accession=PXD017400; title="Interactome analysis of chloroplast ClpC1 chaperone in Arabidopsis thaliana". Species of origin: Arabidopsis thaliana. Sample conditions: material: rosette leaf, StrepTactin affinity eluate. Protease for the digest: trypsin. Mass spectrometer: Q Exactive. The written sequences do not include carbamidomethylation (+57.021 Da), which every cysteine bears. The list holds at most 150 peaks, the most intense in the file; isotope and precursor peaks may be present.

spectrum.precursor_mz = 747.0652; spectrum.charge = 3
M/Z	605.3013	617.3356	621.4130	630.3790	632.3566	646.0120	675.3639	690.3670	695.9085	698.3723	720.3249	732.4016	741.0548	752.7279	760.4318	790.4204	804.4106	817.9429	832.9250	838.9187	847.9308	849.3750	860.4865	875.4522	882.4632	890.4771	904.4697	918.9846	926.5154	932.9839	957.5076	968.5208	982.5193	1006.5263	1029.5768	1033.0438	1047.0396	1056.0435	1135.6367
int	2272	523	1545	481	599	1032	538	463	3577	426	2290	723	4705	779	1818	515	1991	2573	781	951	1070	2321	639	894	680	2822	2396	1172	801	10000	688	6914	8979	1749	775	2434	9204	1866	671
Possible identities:
  ARVYDDEVRKFVESLGVEK	0.99
PTMs: none
Backbone bonds with an ion: 13 of 18
Precursor neutral mass: 2238.174 Da
Explained peaks:
- b5, 605.3013
- y6, 632.3566
- b11²⁺, 690.3670
- y12²⁺, 695.9085
- b6, 720.3249
- precursor-H2O³⁺, 741.0548
- y13²⁺, 760.4318
- b13²⁺, 804.4106
- y14²⁺, 817.9429
- b14-H2O²⁺, 838.9187
- b14²⁺, 847.9308
- b7, 849.3750
- y8, 860.4865
- y15²⁺, 875.4522
- b15²⁺, 904.4697
- b16²⁺, 932.9839
- b17²⁺, 982.5193
- y17²⁺, 1006.5263
- b18²⁺, 1047.0396
- y10, 1135.6367